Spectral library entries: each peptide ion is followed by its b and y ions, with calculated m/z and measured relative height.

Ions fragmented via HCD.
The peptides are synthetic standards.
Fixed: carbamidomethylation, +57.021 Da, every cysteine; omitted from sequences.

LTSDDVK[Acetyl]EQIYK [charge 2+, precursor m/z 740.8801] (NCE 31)
147.113[200] <y1>
215.139[380] <b2>
310.176[490] <y2>
423.260[160] <y3>
475.271[30] <y7++>
532.225[70] <b5>
551.319[220] <y4>
631.293[30] <b6>
680.361[470] <y5>
850.467[849] <y6>
949.535[290] <y7>
1058.500[30] <b9>
1064.562[350] <y8>
1179.589[320] <y9>
1266.621[999] <y10>
1367.669[220] <y11>

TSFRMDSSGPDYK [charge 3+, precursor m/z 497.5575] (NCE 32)
147.113[360] <y1>
189.087[190] <b2>
261.632[130] <y4++>
310.176[999] <y2>
425.203[40] <y3>
492.257[50] <b4>
522.256[250] <y4>
578.259[60] <y10++>
579.277[340] <y5>
651.793[819] <y11++>
666.309[210] <y6>
695.309[919] <y12++>
738.324[60] <b6>
753.341[170] <y7>
825.356[110] <b7>
868.368[150] <y8>
912.388[40] <b8>
969.409[60] <b9>

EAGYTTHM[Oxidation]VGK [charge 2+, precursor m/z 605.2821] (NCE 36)
147.113[333] <y1>
201.087[355] <b2>
204.134[999] <y2>
258.108[344] <b3>
294.152[122] <y5++>
303.203[344] <y3>
344.676[89] <y6++>
395.200[278] <y7++>
450.238[522] <y4>
476.731[122] <y8++>
540.761[89] <y10++>
587.297[577] <y5>
688.345[544] <y6>
760.326[100] <b7>
789.392[699] <y7>
907.361[89] <b8>
952.456[122] <y8>
1009.477[255] <y9>
1063.451[33] <b10>
1080.514[44] <y10>

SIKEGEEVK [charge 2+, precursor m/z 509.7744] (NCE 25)
147.113[160] <y1>
201.123[190] <b2>
246.181[300] <y2>
329.218[30] <b3>
375.224[40] <y3>
409.716[999] <y7++>
458.261[80] <b4>
466.258[50] <y8++>
504.266[20] <y4>
561.288[170] <y5>
644.325[30] <b6>
690.330[420] <y6>
773.368[180] <b7>
818.425[569] <y7>
872.436[80] <b8>

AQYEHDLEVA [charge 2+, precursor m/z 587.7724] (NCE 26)
189.123[200] <y2>
200.103[110] <b2>
429.193[30] <b7++>
493.714[180] <b8++>
543.249[30] <b9++>
629.268[20] <b5>
744.295[50] <b6>
857.379[130] <b7>
975.442[80] <y8>
986.421[999] <b8>
1085.490[70] <b9>

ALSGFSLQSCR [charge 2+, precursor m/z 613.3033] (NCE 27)
175.119[60] <y1>
185.128[569] <b2>
272.160[150] <b3>
329.182[60] <b4>
335.150[80] <y2>
375.682[20] <y6++>
422.182[370] <y3>
449.216[100] <y7++>
476.250[90] <b5>
477.727[20] <y8++>
521.243[220] <y9++>
550.240[470] <y4>
563.282[50] <b6>
577.785[60] <y10++>
663.324[320] <y5>
676.366[20] <b7>
750.356[899] <y6>
804.425[20] <b8>
897.425[230] <y7>
954.446[410] <y8>
1041.478[999] <y9>

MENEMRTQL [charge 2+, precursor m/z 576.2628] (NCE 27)
132.102[50] <y1>
261.090[390] <b2>
375.133[90] <b3>
504.176[70] <b4>
510.716[30] <b8++>
517.309[140] <y4>
648.350[350] <y5>
777.392[220] <y6>
791.317[100] <b6>
891.435[999] <y7>
1020.478[330] <y8>

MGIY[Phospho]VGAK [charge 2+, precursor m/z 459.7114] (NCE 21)
147.113[40] <y1>
189.069[180] <b2>
218.150[20] <y2>
275.171[60] <y3>
302.153[60] <b3>
365.680[130] <y6++>
374.240[80] <y4>
394.191[80] <y7++>
545.183[50] <b4>
617.269[340] <y5>
644.251[20] <b5>
701.273[10] <b6>
730.354[240] <y6>
772.310[30] <b7>
787.375[999] <y7>

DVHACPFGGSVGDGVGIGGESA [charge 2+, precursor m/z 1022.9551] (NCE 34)
177.087[500] <y2>
215.103[10] <b2>
306.130[70] <y3>
352.162[460] <b3>
363.151[50] <y4>
420.173[320] <y5>
423.199[450] <b4>
533.257[120] <y6>
583.229[999] <b5>
590.278[300] <y7>
592.761[40] <b12++>
650.275[60] <b13++>
678.786[150] <b14++>
680.282[40] <b6>
689.346[50] <y8>
746.368[50] <y9>
756.830[120] <b16++>
813.372[30] <b17++>
827.350[270] <b7>
861.395[20] <y10>
884.372[130] <b8>
918.416[50] <y11>
941.393[160] <b9>
1028.425[200] <b10>
1127.494[150] <b11>
1184.515[70] <b12>
1299.542[150] <b13>
1356.564[130] <b14>
1455.632[100] <b15>
1512.654[70] <b16>

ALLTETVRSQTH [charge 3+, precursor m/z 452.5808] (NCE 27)
156.077[260] <y1>
185.128[330] <b2>
257.124[50] <y2>
298.213[20] <b3>
414.720[50] <y7++>
472.215[10] <y4>
479.241[130] <y8++>
529.765[629] <y9++>
586.307[999] <y10++>
628.316[20] <y5>
642.849[30] <y11++>
727.385[10] <y6>
828.432[30] <y7>
957.475[40] <y8>
1058.522[10] <y9>

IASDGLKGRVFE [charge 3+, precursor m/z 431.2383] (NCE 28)
148.060[30] <y1>
185.128[90] <b2>
295.129[20] <y2>
368.211[30] <y6++>
424.753[20] <y7++>
453.264[230] <y8++>
510.777[300] <y9++>
554.293[599] <y10++>
589.812[999] <y11++>
607.320[110] <y5>
735.415[60] <y6>
848.499[10] <y7>
1020.547[20] <y9>

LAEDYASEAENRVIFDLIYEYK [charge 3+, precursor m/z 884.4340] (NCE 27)
147.113[62] <y1>
185.128[572] <b2>
310.176[333] <y2>
314.171[125] <b3>
429.198[166] <b4>
439.219[83] <y3>
592.261[94] <b5>
602.282[229] <y4>
663.298[52] <b6>
675.302[42] <b12++>
715.366[62] <y5>
724.836[31] <b13++>
729.903[31] <y11++>
750.330[21] <b7>
781.378[31] <b14++>
786.925[83] <y12++>
828.450[156] <y6>
851.446[114] <y13++>
886.965[239] <y14++>
912.426[31] <b16++>
943.477[94] <y7>
951.486[208] <y15++>
995.002[968] <y16++>
1030.520[999] <y17++>
1090.546[198] <y8>
1112.052[520] <y18++>
1169.566[614] <y19++>
1203.630[73] <y9>
1234.087[843] <y20++>
1269.605[375] <y21++>
1302.698[21] <y10>
1448.665[21] <b13>
1458.799[31] <y11>